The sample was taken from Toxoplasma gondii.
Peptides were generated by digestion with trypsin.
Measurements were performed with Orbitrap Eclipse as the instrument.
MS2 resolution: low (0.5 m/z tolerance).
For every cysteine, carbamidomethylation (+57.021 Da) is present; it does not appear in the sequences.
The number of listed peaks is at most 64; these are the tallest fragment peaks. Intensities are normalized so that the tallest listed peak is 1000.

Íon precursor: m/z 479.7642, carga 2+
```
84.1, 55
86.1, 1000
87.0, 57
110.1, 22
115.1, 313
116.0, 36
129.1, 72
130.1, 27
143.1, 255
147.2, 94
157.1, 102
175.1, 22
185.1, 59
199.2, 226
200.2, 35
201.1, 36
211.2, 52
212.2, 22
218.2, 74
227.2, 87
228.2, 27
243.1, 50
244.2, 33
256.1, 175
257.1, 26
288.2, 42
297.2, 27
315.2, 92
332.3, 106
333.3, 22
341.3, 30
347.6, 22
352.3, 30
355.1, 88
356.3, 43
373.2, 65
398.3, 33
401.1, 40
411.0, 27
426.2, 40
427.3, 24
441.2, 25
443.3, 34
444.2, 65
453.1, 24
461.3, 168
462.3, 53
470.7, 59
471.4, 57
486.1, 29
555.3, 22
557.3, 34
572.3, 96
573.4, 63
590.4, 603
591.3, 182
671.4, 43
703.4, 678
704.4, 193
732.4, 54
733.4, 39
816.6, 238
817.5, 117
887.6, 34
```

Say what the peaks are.
y1: 147.2
y2: 218.2
y3: 332.3
y4: 461.3
y5: 590.4
y6: 703.4
y7: 816.6
y8: 887.6
b2: 143.1
b3: 256.1
y3-NH3: 315.2
y4-H2O: 443.3
y5-H2O: 572.3
a2: 115.1
a4: 341.3
immonium L/I: 86.1
y4+i: 462.3
y5+i: 591.3
y6+i: 704.4
y7+i: 817.5

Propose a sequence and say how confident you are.
AALLEENAK, 99%

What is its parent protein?
G protein gamma domain-containing protein (TGME49_252880, S8FDT0), residues 1619 to 1627.

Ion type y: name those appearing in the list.
y1, y2, y3, y4, y5, y6, y7 and y8.